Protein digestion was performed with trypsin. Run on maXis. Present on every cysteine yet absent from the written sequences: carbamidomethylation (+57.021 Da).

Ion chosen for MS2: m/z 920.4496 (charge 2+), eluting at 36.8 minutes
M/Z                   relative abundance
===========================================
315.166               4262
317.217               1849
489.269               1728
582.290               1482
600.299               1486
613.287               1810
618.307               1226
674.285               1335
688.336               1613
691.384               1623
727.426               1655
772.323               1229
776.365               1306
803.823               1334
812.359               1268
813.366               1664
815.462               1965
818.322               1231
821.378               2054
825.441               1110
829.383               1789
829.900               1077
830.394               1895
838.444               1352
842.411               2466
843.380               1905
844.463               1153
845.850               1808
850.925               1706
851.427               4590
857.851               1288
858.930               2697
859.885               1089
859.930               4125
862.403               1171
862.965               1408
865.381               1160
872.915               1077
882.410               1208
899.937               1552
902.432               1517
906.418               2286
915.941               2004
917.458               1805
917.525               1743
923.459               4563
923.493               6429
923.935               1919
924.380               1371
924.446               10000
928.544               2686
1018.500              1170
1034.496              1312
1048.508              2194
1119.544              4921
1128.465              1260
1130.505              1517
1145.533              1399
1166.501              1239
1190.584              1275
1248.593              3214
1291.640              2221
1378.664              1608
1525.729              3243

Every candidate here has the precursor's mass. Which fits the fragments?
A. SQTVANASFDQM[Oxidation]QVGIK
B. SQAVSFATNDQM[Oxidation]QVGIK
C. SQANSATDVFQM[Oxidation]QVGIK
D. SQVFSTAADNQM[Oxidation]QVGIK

D. Ion types: b and y; matched: 3 for A, 4 for B, 2 for C and 9 for D.

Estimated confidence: 0.99
Interpreted peaks:
y3	317.217
y6	691.384
y9	1048.508
y10	1119.544
y11	1190.584
y12	1291.640
y13	1378.664
y14	1525.729
b3	315.166